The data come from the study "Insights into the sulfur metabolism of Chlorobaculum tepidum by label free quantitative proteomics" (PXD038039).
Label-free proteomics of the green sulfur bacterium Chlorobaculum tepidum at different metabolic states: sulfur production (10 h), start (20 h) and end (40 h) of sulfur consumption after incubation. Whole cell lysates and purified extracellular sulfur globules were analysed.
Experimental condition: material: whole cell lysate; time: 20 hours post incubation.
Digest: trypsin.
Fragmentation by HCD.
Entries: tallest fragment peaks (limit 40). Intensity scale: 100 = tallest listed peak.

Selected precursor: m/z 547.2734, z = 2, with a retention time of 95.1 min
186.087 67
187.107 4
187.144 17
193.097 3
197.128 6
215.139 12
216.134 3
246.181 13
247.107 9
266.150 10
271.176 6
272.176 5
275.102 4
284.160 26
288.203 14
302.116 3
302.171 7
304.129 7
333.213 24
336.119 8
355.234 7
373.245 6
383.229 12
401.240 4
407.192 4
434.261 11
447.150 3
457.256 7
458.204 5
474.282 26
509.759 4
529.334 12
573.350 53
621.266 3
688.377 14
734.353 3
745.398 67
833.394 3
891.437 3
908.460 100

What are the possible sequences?
GQYGDVWIR
Confidence: secure

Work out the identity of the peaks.
908.460 y7; 745.398 y6; 186.087 b2; 573.350 y4; 474.282 y3; 688.377 y5; 288.203 y2; 336.119 internal YGD; 457.256 y3-17; 271.176 y2-17; 458.204 internal GDVW; 509.759 y8-18^2; 891.437 y7-17